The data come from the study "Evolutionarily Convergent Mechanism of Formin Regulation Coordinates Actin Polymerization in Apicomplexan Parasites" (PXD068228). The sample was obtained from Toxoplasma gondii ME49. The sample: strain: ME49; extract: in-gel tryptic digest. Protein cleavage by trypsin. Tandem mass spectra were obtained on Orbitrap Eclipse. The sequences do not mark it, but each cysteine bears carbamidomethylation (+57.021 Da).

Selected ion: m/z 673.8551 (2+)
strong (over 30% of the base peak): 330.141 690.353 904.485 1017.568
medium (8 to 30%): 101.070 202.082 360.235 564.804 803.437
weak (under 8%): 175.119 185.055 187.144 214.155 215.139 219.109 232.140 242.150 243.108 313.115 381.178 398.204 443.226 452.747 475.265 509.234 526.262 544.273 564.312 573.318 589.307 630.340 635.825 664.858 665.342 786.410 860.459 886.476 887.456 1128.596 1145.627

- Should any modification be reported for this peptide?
  Nope.

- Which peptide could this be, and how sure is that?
  SNQITITNDKGR (confidence 99%)

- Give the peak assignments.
  101.070  imm. Q
175.119  y1
185.055  b2-NH3
187.144  IT-CO internal
202.082  b2
214.155  QI-CO internal
215.139  IT internal
232.140  y2
242.150  QI internal
243.108  NQ internal
313.115  b3-NH3
330.141  b3
360.235  y3
443.226  b4
452.747  y8 2+
475.265  y4
526.262  b5-H2O
544.273  b5
564.312  y10-H2O 2+
564.804  y10-NH3 2+
573.318  y10 2+
589.307  y5
630.340  y11 2+
665.342  prec-NH3 2+
690.353  y6
786.410  y7-NH3
803.437  y7
886.476  y8-H2O
887.456  y8-NH3
904.485  y8
1017.568  y9
1128.596  y10-NH3
1145.627  y10

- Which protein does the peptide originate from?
  Heat shock protein HSP70 (HSP70, A0A125YXI9), residues 500 to 511.